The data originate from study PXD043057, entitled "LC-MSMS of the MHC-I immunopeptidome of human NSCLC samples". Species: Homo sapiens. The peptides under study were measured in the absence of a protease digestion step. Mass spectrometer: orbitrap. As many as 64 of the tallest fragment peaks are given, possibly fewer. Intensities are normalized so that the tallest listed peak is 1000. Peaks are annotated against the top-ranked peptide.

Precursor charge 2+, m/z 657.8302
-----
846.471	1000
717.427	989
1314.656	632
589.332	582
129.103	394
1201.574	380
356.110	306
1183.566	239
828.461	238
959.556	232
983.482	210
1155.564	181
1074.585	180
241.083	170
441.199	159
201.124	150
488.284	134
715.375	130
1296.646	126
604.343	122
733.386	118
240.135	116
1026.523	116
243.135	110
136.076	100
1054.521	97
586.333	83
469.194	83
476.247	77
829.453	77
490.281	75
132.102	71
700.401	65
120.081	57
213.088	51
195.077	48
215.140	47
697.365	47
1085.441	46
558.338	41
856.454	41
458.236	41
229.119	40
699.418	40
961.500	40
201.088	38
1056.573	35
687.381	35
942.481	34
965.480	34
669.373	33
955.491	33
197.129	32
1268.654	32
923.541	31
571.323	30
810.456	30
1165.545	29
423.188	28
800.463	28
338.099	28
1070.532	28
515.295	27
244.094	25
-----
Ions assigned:
mz,ion
132.102,y1 +L
488.284,y4 +RAE
589.332,y5 +T
717.427,y6 +K
846.471,y7 +E
959.556,y8 +L
1074.585,y9 +D
241.083,b2 +(-17.03)-QE
356.110,b3 +D
469.194,b4 +L
983.482,b8
1054.521,b9 +A
1183.566,b10 +E
243.135,y2-H2O
571.323,y5-H2O
699.418,y6-H2O
700.401,y6-NH3
828.461,y7-H2O
1056.573,y9-H2O
338.099,b3-H2O
965.480,b8-H2O
1165.545,b10-H2O
213.088,a2
441.199,a4
955.491,a8
1026.523,a9
1155.564,a10
1314.656,prec
201.088,AE internal
201.124,DL-CO internal
229.119,DL internal
458.236,TRAE internal
515.295,EKTR internal
First choice: (-17.03)-QEDLEKTRAEL
P(correct): 99%
Lower-ranked matches: none
Chemical formula: C55H91N15O22
Theoretical neutral mass: 1313.6463 Da
Cleavages seen: 9 of 10
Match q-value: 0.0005
Protein match: Moesin (MSN, P26038)
Precursor neutral mass: 1313.646 Da
Order not shown by the fragments: Q1-E2